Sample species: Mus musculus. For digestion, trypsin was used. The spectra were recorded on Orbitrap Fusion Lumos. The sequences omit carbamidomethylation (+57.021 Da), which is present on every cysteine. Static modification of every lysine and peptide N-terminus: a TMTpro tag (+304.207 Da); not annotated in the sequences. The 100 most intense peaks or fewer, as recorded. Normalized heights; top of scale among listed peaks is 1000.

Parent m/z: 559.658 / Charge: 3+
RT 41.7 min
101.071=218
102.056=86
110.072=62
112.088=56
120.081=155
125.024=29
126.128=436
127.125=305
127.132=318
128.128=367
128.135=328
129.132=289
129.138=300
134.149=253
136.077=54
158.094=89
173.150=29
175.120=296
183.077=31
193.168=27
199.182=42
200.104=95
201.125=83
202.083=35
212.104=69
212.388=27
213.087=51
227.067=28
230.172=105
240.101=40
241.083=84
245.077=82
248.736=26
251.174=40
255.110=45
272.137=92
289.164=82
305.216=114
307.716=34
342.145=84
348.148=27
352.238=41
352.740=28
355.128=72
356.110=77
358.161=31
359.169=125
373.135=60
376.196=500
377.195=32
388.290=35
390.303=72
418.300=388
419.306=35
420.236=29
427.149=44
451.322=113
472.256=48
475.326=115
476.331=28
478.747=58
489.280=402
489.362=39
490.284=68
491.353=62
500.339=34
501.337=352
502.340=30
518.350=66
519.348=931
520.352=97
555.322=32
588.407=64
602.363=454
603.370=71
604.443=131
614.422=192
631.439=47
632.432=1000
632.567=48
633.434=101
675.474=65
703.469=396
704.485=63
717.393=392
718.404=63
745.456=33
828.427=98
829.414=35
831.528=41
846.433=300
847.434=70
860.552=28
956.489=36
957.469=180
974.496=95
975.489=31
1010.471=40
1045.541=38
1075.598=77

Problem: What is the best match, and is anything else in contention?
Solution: LTLAQEDLISNR (confident, 99%)

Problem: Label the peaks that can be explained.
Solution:
ion	m/z
imm Q	101.07
imm E	102.06
imm R-NH3	112.09
reporter ion	126.13
reporter ion	127.13
reporter ion	127.13
reporter ion	128.13
reporter ion	128.14
reporter ion	129.13
reporter ion	129.14
reporter ion	134.15
y1-NH3+	158.09
y1+	175.12
int(AQ)	200.10
int(IS)	201.13
int(SN)	202.08
int(ED-H2O)	227.07
int(ED)	245.08
y2-NH3+	272.14
y2+	289.16
tag ion	305.22
int(QED-H2O)	355.13
int(EDL)	358.16
y3-NH3+	359.17
int(QED)	373.14
y3+	376.20
a1+	390.30
b1+	418.30
b1+ M+1	419.31
y4-NH3+	472.26
y8-H2O++	478.75
y4+	489.28
y4+ M+1	490.28
a2+	491.35
b2-H2O+	501.34
b2-H2O+ M+1	502.34
b2+	519.35
b2+ M+1	520.35
y5+	602.36
y5+ M+1	603.37
a3+	604.44
b3-H2O+	614.42
b3+	632.43
b3+ M+1	633.43
a4+	675.47
b4+	703.47
y6+	717.39
y7-H2O+	828.43
y7-NH3+	829.41
b5+	831.53
y7+	846.43
y7+ M+1	847.43
y8-H2O+	956.49
y8-NH3+	957.47
y8+	974.50
b7+	1075.60

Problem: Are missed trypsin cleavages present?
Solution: Zero missed sites.

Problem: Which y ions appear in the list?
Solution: y1, y2, y3, y4, y5, y6, y7 and y8.

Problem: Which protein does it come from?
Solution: Early endosome antigen 1 (Eea1, Q8BL66), residues 1056 to 1067.

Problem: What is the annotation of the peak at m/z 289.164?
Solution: m/z 289.164 is y2+: the last 2 residues (NR), charge 1+.